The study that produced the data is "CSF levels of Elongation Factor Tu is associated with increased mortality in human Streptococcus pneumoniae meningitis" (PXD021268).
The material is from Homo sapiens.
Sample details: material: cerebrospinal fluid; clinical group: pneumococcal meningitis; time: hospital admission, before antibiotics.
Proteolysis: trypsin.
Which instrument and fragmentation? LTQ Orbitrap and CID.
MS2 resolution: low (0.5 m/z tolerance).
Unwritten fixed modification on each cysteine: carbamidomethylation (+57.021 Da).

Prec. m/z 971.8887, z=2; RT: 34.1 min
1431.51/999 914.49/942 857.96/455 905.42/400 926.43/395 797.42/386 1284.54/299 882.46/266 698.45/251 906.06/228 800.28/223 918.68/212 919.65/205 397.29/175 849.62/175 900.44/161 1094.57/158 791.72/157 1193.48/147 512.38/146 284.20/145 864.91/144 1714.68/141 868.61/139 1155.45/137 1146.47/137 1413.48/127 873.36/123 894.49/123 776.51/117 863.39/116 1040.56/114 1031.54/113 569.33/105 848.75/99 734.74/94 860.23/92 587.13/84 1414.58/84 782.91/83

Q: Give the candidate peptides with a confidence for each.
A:
1. SHCIAEVENDEM[Oxidation]PADLP | high, 99%

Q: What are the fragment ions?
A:
| m/z | ion |
|---|---|
| 397.29 | y4-H2O |
| 512.38 | y5 |
| 569.33 | b5 |
| 698.45 | b6 |
| 797.42 | b7 |
| 857.96 | b15(2+) |
| 905.42 | b16-H2O(2+) |
| 914.49 | b16(2+) |
| 926.43 | b8 |
| 1040.56 | b9 |
| 1146.47 | y10 |
| 1155.45 | b10 |
| 1284.54 | b11 |
| 1413.48 | b12-H2O |
| 1431.51 | b12 |
| 1714.68 | b15 |

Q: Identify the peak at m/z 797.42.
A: m/z 797.42 is identified as b7, representing the first 7 residues (SHCIAEV), charge 1+.

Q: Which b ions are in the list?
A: b5, b6, b7, b8, b9, b10, b11, b12, b15 and b16.